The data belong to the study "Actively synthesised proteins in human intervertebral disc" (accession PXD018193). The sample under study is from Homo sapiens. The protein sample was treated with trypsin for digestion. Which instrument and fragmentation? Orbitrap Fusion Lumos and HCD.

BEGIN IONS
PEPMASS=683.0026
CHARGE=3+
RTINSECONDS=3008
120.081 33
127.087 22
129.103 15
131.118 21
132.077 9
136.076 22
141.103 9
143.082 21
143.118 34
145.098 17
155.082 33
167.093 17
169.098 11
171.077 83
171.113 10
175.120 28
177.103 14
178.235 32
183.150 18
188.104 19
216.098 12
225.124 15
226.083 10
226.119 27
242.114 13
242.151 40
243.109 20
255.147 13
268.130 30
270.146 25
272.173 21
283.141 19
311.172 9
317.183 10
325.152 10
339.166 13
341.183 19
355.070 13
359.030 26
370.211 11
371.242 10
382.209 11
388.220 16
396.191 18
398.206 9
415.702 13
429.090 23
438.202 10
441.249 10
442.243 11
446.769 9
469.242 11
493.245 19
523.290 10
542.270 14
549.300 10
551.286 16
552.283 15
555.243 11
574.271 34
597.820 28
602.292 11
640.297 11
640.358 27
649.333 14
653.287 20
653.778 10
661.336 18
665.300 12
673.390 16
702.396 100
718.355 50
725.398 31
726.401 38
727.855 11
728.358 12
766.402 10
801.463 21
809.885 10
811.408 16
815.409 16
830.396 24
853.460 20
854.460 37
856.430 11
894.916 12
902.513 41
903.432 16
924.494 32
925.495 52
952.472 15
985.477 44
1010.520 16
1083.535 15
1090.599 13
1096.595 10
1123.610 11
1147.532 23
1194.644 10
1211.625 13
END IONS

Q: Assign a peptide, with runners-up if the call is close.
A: IQSTYDQDH(cam)TVPAYVPR
ID confidence: good, 90%

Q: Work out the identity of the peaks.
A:
Imm-Y: 136.08
y1: 175.12
b2-NH3: 225.12
b2: 242.15
y2-NH3: 255.15
y2: 272.17
b3-H2O: 311.17
y3: 371.24
y11-H2O++: 661.34
y6: 702.40
y12++: 727.86
y12++ isotope: 728.36
y7: 801.46
y15-NH3++: 894.92
y8: 902.51
y15++: 903.43
y9: 1096.60
y10: 1211.63